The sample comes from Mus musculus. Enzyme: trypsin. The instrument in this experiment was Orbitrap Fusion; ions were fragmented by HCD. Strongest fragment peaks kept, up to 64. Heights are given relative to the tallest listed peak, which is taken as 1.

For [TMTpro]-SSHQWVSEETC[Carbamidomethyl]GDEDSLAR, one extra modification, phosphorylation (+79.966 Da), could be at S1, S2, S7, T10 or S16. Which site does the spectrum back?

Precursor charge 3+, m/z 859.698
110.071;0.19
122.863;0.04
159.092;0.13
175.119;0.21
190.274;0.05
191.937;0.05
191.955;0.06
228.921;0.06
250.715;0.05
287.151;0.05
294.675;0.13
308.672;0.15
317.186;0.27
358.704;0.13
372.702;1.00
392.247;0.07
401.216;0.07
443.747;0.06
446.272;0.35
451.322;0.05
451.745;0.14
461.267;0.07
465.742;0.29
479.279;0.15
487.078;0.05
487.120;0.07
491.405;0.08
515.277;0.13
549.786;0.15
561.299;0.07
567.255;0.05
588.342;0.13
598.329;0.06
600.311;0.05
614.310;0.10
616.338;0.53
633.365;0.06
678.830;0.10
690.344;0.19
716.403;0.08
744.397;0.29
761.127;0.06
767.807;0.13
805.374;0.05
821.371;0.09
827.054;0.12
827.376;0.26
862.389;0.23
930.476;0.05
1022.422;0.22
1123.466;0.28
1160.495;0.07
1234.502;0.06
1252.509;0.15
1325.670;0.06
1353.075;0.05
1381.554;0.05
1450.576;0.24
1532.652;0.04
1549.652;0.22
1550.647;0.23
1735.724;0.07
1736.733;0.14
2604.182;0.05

The modified residue is S7: [TMTpro]-SSHQWVS[Phospho]EETC[Carbamidomethyl]GDEDSLAR. A modification at S7 accounts for y10 at 1123.466, y11 at 1252.509 and y12 at 1381.554, whereas one at T10 does not. Judged by b4 2+ at 372.702, b5 2+ at 465.742 and b3 at 616.338, the fit is to S7 and not to S2. Fits S7, not S1: b4 2+ at 372.702, b5 2+ at 465.742 and b3 at 616.338.

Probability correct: 99%
Ions assigned: 110.071 (H immonium); 159.092 (W immonium); 175.119 (y1); 308.672 (b3 2+); 372.702 (b4 2+); 392.247 (b1); 446.272 (y4); 461.267 (b2-H2O); 465.742 (b5 2+); 479.279 (b2); 515.277 (b6 2+); 549.786 (b7-H3PO4 2+); 561.299 (y5); 588.342 (a3); 598.329 (b3-H2O); 614.310 (b8-H3PO4 2+); 616.338 (b3); 678.830 (b9-H3PO4 2+); 690.344 (y6); 716.403 (a4); 744.397 (b4); 805.374 (y7); 862.389 (y8); 930.476 (b5); 1022.422 (y9); 1123.466 (y10); 1234.502 (y11-H2O); 1252.509 (y11); 1381.554 (y12); 1450.576 (y13-H3PO4); 1549.652 (y14-H3PO4); 1550.647 (y14-H3PO4 isotope); 1735.724 (y15-H3PO4); 1736.733 (y15-H3PO4 isotope)